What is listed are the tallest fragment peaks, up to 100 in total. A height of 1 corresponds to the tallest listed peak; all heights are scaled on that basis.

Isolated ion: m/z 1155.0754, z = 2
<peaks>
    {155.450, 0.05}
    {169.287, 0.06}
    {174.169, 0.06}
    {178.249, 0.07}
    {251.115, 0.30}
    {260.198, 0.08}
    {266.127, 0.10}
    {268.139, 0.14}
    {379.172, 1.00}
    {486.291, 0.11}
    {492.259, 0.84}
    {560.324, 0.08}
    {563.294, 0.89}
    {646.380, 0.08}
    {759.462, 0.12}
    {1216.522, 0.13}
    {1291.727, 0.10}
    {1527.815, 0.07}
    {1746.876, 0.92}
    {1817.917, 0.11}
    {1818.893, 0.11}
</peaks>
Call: (ac)-AHQLAPSVNC(cam)SLDDIDLSALK (0.90)
Modified residues: acetylation on the N-terminus and carbamidomethylation on C10
Formula: C98H161N27O35S
Theoretical neutral mass: 2308.1369 Da
Precursor error: -0.3 ppm
Share of listed intensity explained: 82%
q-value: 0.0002
Order taken from the database: A1-H2, P6-D14, D16-A19, L20-K21
Annotation: 260.20 y2, 646.38 y6, 759.46 y7, 1746.88 y16, 1817.92 y17, 251.12 b2, 379.17 b3, 492.26 b4, 563.29 b5, 266.13 internal-HQ

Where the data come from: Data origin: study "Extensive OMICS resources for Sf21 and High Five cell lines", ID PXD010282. The study covers Spodoptera frugiperda and Trichoplusia ni. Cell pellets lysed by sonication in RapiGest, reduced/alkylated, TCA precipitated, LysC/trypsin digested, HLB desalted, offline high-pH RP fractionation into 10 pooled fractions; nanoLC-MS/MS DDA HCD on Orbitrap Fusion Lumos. Experimental condition: strain: High Five; material: cells; extract: tryptic peptides, high pH reversed-phase prefractionated; method: MaxQuant Andromeda peak list, HCD FTMS. Proteolysis: trypsin. These are deconvoluted peaks, so an ion of higher charge, the precursor included, can appear at its 1+ m/z.